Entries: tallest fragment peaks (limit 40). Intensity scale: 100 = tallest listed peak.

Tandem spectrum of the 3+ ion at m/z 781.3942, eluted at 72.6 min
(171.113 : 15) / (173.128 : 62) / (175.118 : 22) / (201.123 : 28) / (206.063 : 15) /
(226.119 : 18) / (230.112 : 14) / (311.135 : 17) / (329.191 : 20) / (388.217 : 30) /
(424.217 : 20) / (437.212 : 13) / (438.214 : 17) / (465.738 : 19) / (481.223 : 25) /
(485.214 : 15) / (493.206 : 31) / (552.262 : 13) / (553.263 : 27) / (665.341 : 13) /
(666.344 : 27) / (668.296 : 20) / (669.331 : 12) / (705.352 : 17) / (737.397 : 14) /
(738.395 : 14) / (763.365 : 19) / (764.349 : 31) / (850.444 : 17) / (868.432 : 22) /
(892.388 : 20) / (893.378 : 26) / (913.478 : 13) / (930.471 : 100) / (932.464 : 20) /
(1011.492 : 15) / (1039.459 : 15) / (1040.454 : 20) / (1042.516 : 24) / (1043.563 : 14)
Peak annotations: y6 at 705.35 | y8 +PQ at 930.47 | y8^2+ at 465.74 | y9 +L at 1043.56 | b2 +SI at 201.12 | b8 at 868.43 | y16-NH3^2+ at 932.46 | a2 at 173.13 | int(PQC[Carbamidomethyl]V) at 485.21
Best match: SITC[Carbamidomethyl]IHGVW[Oxidation]TQLPQC[Carbamidomethyl]VAIDK (prob. 35%)

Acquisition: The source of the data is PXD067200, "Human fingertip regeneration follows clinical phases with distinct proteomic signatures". The sample is from Homo sapiens. Recorded for this sample: material: wound fluid; clinical group: fingertip amputation wound; treatment: silicone finger cap. The digestion used trypsin. Note that the instrument was Q Exactive HF.